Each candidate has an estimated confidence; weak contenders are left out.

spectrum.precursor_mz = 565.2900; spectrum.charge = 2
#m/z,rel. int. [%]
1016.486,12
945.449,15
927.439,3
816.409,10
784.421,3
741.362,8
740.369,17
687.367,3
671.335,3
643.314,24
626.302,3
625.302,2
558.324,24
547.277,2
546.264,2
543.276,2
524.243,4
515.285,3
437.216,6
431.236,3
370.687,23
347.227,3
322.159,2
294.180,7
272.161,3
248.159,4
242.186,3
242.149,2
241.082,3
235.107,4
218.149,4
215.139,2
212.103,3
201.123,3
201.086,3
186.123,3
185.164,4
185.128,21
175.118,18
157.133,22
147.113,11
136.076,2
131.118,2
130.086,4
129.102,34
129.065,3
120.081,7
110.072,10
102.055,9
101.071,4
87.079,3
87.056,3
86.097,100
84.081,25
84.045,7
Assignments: 147.113: y(1) +K, 248.159: y(2) +T, 347.227: y(3) +V, 558.324: y(5) +PN, 687.367: y(6) +E, 816.409: y(7) +E, 945.449: y(8) +E, 1016.486: y(9) +A, 185.128: b(2) +IA, 129.102: y(1)-18, 130.086: y(1)-17, 927.439: y(8)-18, 157.133: a(2), 201.086: internal AE, 201.123: internal VT, 212.103: internal PN, 84.045: Imm-E-18, 84.081: Imm-K-17, 86.097: Imm-L/I, 87.056: Imm-N, 102.055: Imm-E
First choice: IAEEEPNVTK, 99%
Chemical formula: C48H80N12O19
Theoretical neutral mass: 1128.5663 Da
Precursor error: -0.7 ppm
Share of listed intensity explained: 62%
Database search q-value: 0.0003
Source protein: DNA repair protein RAD4 (RAD4, P14736)
Protein positions: 669-678
Neutral mass: 1128.565 Da
Order not fixed by the main ion series: P6-N7

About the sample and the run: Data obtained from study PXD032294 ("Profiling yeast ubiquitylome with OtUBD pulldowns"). Biological source: Saccharomyces cerevisiae. Recorded for this sample: material: whole cell lysate, affinity pulldown eluate; medium: YPD; time: mid-exponential phase. Enzyme: trypsin. The instrument was Q Exactive.